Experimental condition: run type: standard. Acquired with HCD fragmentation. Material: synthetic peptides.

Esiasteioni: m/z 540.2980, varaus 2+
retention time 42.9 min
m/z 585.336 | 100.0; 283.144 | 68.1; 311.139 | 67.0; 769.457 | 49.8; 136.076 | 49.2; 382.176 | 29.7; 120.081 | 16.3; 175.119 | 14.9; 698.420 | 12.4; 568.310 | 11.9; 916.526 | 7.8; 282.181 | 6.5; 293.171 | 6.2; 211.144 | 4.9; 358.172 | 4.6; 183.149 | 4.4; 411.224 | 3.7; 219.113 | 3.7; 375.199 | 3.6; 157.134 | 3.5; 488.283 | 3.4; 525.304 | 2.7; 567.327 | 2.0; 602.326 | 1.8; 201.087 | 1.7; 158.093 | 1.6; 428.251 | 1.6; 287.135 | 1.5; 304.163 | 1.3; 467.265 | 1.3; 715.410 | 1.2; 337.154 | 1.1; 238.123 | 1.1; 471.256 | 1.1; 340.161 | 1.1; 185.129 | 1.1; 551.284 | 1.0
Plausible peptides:
- YFAIPLAER (prob. 99%)
Modifications: none
Precursor error: +0.3 ppm
Explained intensity: 97%
Neutral mass: 1078.581 Da
Order taken from the database: none
Marked peaks:
y1: 175.119
y2: 304.163
y3: 375.199
y4: 488.283
y5: 585.336
y5^2+: 293.171
y6: 698.420
y7: 769.457
y8: 916.526
b2: 311.139
b3: 382.176
y1-NH3: 158.093
y2-NH3: 287.135
y3-NH3: 358.172
y4-NH3: 471.256
y5-H2O: 567.327
y5-NH3: 568.310
a2: 283.144
internal AI-CO: 157.134
internal IP-CO: 183.149
internal AI: 185.129
internal AE: 201.087
internal IP: 211.144
internal FA: 219.113
internal AIP: 282.181
internal PLAE: 411.224
F immonium: 120.081
Y immonium: 136.076